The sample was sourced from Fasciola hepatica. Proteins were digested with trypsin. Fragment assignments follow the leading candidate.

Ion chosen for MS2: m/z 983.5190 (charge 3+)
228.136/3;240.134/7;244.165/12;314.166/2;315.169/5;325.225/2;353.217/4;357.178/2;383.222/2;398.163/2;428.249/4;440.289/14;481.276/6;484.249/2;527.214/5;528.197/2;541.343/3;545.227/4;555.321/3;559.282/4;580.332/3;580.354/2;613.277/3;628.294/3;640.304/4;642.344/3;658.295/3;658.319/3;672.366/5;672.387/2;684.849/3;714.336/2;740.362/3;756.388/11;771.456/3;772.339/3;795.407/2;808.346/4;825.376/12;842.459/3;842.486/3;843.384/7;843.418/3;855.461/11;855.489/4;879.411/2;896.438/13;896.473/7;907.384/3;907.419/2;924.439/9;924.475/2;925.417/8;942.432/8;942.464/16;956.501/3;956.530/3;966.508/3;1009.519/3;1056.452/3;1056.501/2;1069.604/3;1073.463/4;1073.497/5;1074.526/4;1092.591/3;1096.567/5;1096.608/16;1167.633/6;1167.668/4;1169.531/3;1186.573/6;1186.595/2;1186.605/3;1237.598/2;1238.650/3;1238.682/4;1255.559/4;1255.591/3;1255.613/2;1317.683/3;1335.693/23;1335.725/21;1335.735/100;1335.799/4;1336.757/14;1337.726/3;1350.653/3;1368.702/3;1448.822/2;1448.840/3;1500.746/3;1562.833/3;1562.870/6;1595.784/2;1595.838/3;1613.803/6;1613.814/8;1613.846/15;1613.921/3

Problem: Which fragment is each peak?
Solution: 244.165: y2 +PK; 440.289: y4 +PV; 555.321: y5 +D; 642.344: y6 +S; 756.388: y7 +N; 855.461: y8 +V; 1096.608: y10 +IQ; 1167.633: y11 +A; 1238.682: y12 +A; 1335.725: y13 +P; 1448.822: y14 +L; 1562.870: y15 +N; 545.227: b5; 658.295: b6 +L; 772.339: b7 +N; 843.384: b8 +A; 942.464: b9 +V; 1073.497: b10 +M; 1186.573: b11 +L; 1500.746: b14 +SLN; 1613.814: b15 +L; 325.225: y3-H2O; 966.508: y9-NH3; 398.163: b4-H2O; 527.214: b5-H2O; 528.197: b5-NH3; 640.304: b6-H2O; 825.376: b8-H2O; 924.439: b9-H2O; 925.417: b9-NH3; 1056.452: b10-NH3; 1169.531: b11-NH3; 1255.591: b12-H2O; 1368.702: b13-H2O; 1595.784: b15-H2O; 240.134: PAA internal; 315.169: SLN internal; 353.217: LPAA internal; 357.178: NEL internal; 428.249: LSLN internal; 481.276: PAAIQ internal

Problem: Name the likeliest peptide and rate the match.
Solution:
  EATNELNAVMLSLNLPAAIQVNSDPVPK (prob. 99%)

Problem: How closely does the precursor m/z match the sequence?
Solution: Theoretical m/z = 983.5181, thus error = +0.9 ppm.

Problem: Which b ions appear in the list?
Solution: b5, b6, b7, b8, b9, b10, b11, b14 and b15.

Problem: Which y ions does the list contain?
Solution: y2, y4, y5, y6, y7, y8, y10, y11, y12, y13, y14 and y15.